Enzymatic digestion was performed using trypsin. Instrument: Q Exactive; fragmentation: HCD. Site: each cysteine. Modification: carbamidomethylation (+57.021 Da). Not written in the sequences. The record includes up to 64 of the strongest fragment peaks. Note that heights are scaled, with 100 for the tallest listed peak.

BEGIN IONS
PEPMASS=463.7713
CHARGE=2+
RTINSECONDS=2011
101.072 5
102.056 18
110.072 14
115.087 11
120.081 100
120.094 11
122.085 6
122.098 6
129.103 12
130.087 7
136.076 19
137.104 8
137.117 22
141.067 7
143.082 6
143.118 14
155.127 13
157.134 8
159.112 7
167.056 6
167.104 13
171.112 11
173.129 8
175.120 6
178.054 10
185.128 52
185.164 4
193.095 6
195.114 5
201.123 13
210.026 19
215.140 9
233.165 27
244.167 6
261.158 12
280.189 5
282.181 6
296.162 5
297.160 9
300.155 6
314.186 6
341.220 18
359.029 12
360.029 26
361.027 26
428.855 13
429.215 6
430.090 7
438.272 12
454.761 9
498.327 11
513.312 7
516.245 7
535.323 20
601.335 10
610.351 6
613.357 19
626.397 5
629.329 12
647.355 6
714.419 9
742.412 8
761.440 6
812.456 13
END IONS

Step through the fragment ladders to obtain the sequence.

The precursor m/z of 463.7713 at charge 2+ translates to a neutral mass of 925.528 Da.

The y ladder begins at 19.018 (water plus a proton) and is read from the C-terminus:
y1 185.128: +166.110 = R(+10.01)
y 498.327: +313.199 = residues left unassigned
y 613.357: +115.030 = D
Mass difference, last y ion to MH+: 313.18 = residues left unassigned

For the b series, read from the N-terminus and start from a proton (1.007):
b 314.186: +313.179 = residues left unassigned
b 429.215: +115.029 = D
b 516.245: +87.030 = S
b 629.329: +113.084 = L/I
b 742.412: +113.083 = L/I
The last b ion falls 166.11 short of MH+ minus water, which corresponds to R(+10.01)

These singly charged ions give only part of the sequence: <313.179>DSLLR[Label:13C(6)15N(4)]. Read L as L or I.

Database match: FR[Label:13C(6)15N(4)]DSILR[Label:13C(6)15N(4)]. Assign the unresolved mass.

FR[Label:13C(6)15N(4)] accounts for the 313.179 gap (calc. 313.178).
Calculated mass 925.525 Da; observed 925.528 Da.

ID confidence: high
Peak assignments: 120.081 [immonium F] | 185.128 [y1] | 613.357 [y5] | 629.329 [b5] | 498.327 [y4] | 601.335 [a5] | 454.761 [prec-H2O 2+] | 714.419 [a6] | 297.160 [b2-NH3] | 742.412 [b6] | 516.245 [b4] | 429.215 [b3] | 314.186 [b2]